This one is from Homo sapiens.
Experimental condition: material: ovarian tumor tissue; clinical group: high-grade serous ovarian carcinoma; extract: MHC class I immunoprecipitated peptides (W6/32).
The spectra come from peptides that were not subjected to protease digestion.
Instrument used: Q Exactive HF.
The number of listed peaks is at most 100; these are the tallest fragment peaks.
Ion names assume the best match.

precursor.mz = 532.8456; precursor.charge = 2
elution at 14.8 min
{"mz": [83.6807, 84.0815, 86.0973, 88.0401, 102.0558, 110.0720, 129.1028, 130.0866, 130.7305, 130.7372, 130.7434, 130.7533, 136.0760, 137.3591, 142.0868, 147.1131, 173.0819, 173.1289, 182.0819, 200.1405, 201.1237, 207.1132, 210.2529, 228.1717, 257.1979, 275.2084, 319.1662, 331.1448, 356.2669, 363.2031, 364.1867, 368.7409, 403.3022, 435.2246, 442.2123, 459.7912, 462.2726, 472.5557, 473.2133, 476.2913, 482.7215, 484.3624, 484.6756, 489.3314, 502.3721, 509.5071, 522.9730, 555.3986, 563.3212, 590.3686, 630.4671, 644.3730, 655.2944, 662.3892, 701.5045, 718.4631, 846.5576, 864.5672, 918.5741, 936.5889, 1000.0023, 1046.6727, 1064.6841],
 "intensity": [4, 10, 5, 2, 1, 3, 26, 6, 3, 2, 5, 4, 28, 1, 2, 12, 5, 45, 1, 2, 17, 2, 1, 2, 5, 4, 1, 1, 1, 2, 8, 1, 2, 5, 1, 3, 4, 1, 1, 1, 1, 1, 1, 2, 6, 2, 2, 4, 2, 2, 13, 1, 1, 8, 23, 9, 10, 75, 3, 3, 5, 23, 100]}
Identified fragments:
84.08,imm(K-NH3)
86.10,imm(L/I)
129.10,y1-H2O
130.09,y1-NH3
136.08,imm(Y)
147.11,y1
173.13,a2
200.14,internal AK
201.12,b2
228.17,internal KV
257.20,y2-H2O
275.21,y2
356.27,internal KVK
363.20,internal YAK
364.19,b3
403.30,y3
435.22,b4
459.79,b8++
462.27,internal YAKV
476.29,internal LYAK
484.36,y4-H2O
489.33,y8++
502.37,y4
563.32,b5
630.47,y5
644.37,b6-H2O
662.39,b6
701.50,y6
864.57,y7
918.57,b8
1064.68,precursor
Assignment: SLYAKVKKK
How sure: firm
Modifications: none; Molecular formula: C50H89N13O12; Error: +1.2 ppm; Intensity explained: 80%; Bonds covered: 8 of 8; Species: Homo sapiens; Order not fixed by the main ion series: none